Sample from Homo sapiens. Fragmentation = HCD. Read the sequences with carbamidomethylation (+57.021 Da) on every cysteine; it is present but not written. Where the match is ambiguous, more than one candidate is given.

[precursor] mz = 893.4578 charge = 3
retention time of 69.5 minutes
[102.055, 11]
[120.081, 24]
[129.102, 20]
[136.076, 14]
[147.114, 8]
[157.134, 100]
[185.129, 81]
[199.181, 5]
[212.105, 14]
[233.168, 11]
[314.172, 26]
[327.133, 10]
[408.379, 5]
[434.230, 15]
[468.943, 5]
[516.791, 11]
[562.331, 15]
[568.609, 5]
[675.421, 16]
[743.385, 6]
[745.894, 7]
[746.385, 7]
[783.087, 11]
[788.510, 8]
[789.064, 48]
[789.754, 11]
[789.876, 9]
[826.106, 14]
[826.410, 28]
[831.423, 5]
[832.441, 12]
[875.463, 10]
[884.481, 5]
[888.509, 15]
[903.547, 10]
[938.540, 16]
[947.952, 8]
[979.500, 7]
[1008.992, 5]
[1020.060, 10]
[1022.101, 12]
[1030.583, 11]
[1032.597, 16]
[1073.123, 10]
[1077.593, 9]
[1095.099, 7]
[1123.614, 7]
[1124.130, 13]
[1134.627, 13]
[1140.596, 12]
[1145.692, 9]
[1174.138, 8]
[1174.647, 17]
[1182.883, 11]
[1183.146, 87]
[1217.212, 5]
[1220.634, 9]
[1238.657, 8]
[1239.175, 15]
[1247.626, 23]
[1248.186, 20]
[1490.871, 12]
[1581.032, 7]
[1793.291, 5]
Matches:
#1 AIEPNDYTGKVSEEIEDIIKKGET	90%
Modifications: none; Elemental formula: C116H188N28O44; Calculated mass: 2677.3334 Da; Intensity explained: 35%; Protein: Gamma-glutamylcyclotransferase (GGCT, O75223); Position in protein: 162-185; Taxon: Homo sapiens; Measured neutral mass: 2677.352 Da; Residues whose order the peaks leave open: A1-I2, P4-D6, Y7-V11, S12-I15, E16-D17, K21-T24
Fragment ions: 102.055 = y1-H2O | 136.076 = imm(Y) | 157.134 = a2 | 185.129 = b2 | 314.172 = b3 | 327.133 = int. PND | 434.230 = y4 | 516.791 = y9²⁺ | 562.331 = y5 | 675.421 = y6 | 745.894 = y13²⁺ | 788.510 = y7 | 1020.060 = y18²⁺ | 1247.626 = y22²⁺